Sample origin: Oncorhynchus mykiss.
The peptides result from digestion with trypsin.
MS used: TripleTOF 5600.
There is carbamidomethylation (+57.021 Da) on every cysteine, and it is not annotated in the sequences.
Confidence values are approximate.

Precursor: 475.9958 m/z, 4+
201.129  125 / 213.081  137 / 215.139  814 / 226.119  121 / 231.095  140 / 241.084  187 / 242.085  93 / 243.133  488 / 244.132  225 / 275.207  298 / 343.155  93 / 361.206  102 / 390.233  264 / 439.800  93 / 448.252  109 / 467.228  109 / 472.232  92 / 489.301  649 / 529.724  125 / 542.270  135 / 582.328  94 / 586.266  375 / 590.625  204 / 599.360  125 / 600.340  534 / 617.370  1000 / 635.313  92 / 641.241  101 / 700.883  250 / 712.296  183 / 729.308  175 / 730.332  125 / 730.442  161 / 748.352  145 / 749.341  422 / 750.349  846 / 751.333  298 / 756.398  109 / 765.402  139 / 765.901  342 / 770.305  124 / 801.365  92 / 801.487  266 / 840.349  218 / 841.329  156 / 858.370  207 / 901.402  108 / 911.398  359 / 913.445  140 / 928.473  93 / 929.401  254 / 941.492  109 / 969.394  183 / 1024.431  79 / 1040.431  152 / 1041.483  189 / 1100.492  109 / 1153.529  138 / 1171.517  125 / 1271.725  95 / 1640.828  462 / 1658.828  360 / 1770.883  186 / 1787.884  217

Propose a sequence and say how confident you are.
LEEEEDRAQALQVDKK, 99%

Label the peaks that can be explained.
617.37 y5; 215.14 a2; 489.30 y4; 600.34 y5-NH3; 243.13 b2; 1640.83 y14-H2O; 586.27 b10²⁺; 1658.83 y14; 275.21 y2; 801.49 y7; 390.23 y3; 700.88 y12²⁺; 1787.88 y15; 1770.88 y15-NH3; 730.44 y6; 765.40 y13²⁺; 1153.53 b10-H2O; 599.36 y5-H2O; 1171.52 b10; 1100.49 b9; 756.40 y13-H2O²⁺; 901.40 b7; 1271.73 y11

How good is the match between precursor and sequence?
The error is +0.2 ppm relative to the theoretical m/z of 475.9957.

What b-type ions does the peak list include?
b2, b7, b9 and b10.

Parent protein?
Myosin motor domain-containing protein (GSONMT00015812001, A0A060XNK2), residues 995 to 1010; number of other genes with the same peptide: 3.

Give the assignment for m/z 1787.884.
m/z 1787.884 is assigned as y15, that is, the last 15 residues (EEEEDRAQALQVDKK), charge 1+.